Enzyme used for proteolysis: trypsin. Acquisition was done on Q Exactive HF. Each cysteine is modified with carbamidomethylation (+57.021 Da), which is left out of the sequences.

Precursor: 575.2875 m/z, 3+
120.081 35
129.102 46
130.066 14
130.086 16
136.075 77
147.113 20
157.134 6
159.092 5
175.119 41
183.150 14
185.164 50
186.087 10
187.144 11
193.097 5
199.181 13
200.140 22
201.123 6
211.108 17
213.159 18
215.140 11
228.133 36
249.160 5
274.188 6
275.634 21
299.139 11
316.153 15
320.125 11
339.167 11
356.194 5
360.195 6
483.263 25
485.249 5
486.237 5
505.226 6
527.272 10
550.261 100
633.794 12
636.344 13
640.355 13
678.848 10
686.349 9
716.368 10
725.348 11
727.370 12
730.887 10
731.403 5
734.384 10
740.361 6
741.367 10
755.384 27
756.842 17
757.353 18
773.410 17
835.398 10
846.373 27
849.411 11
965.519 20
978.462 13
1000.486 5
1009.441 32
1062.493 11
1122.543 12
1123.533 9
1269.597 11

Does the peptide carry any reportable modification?
None.

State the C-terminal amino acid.
K = lysine.

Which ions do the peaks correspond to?
136.075 = immonium Y, 129.102 = y1-H2O, 228.133 = b2, 120.081 = immonium F, 1009.441 = y8, 846.373 = y7, 200.140 = a2, 147.113 = y1, 211.108 = b2-NH3, 130.086 = y1-NH3, 130.066 = y2-NH3++, 1122.543 = y9, 339.167 = b3-NH3, 1269.597 = y10, 686.349 = y6, 740.361 = y12-NH3++, 505.226 = y8++, 356.194 = b3

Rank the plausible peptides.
{"VQQVFLYCSSHVEK": "99%"}